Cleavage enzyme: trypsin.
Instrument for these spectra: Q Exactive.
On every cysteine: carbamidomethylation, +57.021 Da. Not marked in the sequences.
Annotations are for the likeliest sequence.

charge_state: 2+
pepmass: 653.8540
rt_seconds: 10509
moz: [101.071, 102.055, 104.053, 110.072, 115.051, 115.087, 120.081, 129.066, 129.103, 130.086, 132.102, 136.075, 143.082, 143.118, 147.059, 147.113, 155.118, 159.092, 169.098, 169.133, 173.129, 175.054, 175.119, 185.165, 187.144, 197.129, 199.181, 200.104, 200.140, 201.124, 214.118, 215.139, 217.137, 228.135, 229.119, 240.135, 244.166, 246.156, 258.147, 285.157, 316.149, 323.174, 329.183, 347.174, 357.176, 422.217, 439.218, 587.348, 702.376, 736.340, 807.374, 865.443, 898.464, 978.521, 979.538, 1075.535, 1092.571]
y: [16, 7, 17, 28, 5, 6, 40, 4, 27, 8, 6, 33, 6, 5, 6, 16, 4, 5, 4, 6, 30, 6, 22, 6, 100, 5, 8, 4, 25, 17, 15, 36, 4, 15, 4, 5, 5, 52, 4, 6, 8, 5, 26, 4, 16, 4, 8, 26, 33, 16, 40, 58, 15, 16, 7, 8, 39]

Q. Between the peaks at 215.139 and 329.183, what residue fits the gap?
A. The match is asparagine (N): gap 114.044, residue mass 114.043.

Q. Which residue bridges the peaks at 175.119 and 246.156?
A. Subtraction gives 71.037, which matches the residue mass of alanine (A) (71.037).

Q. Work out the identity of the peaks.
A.
187.144  a2
865.443  y7
246.156  y2
1092.571  y9
215.139  b2
702.376  y6
136.075  Imm-Y
587.348  y5
329.183  b3
200.140  LN-CO internal
175.119  y1
201.124  DI-CO internal
978.521  y8
228.135  LN internal
1075.535  y9-NH3
197.129  b2-H2O
229.119  DI internal

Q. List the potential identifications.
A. TLNLYDILDAR
Confidence in the match: 0.99

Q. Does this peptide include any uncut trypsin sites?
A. Missed sites: 0.

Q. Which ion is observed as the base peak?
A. The peak at m/z 187.144 comes from a2, that is, the first 2 residues (TL), charge 1+, minus CO.

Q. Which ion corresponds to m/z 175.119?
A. m/z 175.119 represents y1, namely the last residue (R), charge 1+.

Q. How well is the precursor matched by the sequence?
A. Calc. m/z 653.8537, error +0.4 ppm.